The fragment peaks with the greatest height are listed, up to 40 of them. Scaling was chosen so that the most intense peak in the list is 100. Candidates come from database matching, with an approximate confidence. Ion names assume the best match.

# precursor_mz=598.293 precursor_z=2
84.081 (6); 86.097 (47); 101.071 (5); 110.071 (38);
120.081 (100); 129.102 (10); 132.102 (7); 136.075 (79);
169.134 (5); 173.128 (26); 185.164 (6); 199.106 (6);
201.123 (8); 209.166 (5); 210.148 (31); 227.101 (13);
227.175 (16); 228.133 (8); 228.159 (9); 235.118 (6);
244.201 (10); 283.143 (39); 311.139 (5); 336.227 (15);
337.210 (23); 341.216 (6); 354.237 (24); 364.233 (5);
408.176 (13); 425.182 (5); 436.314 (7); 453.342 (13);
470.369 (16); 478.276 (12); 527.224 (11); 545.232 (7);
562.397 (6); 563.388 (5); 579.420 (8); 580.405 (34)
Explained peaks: y3+ +PEY = 408.176 | y4+ +H = 545.232 | b2+ +FY = 311.139 | b3+ +N = 425.182 | y4-H2O+ = 527.224 | a2+ = 283.143 | PE-CO internal = 199.106 | PE internal = 227.101 | LI internal = 227.175 | NL internal = 228.133 | HP internal = 235.118 | NLI internal = 341.216 | LIH internal = 364.233 | NLIH internal = 478.276 | Imm-L/I = 86.097 | Imm-H = 110.071 | Imm-F = 120.081 | Imm-Y = 136.075
Match: FYNLIHPEY 90%
Modified residues: none | Calculated monoisotopic mass: 1194.5710 Da | Explained intensity: 60% | Backbone bonds with an ion: 4 of 8 | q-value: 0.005 | Organism: Homo sapiens | Neutral mass: 1194.571 Da | Stretches of unproven order: F1-Y2, P7-Y9

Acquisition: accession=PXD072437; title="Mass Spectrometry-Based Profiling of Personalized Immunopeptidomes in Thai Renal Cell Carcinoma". The biological material was derived from Homo sapiens. Sample conditions: material: kidney tumour tissue; clinical group: renal cell carcinoma; extract: HLA class I immunopeptides (W6/32 immunoprecipitation); fraction: 5. The spectra come from peptides that were not subjected to protease digestion. For these measurements the instrument was Q Exactive HF.